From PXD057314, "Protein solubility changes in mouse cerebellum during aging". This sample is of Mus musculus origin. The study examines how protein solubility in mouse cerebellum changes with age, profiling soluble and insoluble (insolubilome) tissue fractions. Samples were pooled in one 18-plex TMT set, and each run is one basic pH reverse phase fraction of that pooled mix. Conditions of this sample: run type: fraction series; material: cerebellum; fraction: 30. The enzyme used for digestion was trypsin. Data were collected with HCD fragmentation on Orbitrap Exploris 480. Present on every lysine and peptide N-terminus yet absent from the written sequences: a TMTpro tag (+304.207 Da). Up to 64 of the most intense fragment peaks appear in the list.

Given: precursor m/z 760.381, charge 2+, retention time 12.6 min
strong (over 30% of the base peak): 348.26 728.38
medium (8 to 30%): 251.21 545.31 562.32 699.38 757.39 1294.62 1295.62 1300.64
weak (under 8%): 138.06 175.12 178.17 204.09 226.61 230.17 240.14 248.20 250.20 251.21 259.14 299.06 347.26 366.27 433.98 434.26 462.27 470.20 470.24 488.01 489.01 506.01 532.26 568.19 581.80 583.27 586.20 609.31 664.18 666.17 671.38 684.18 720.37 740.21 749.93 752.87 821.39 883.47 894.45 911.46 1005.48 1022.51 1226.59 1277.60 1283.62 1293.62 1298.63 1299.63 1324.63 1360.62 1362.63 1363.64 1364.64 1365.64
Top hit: EQHPDM[Oxidation]SVTR (confidence 90%)
Mods: oxidation on M6
Monoisotopic mass: 1518.7421 Da
Explained intensity: 33%
Backbone bonds with an ion: 6 of 9
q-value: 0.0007
Protein: Band 4.1-like protein 2 (Epb41l2, O70318)
Protein positions: 964-973
Protein's organism: Mus musculus
Precursor neutral mass: 1518.747 Da
Peaks accounted for:
y1: 175.12
y2-NH3: 259.14
b1: 434.26
y4: 462.27
y5-CH4SO: 545.31
b2: 562.32
y5: 609.31
a3: 671.38
b3: 699.38
prec-CH4SO++: 728.38
y7-CH4SO: 757.39
y7: 821.39
a5: 883.47
y8-CH4SO: 894.45
b5: 911.46
y9-CH4SO: 1022.51
b8-H2O: 1226.59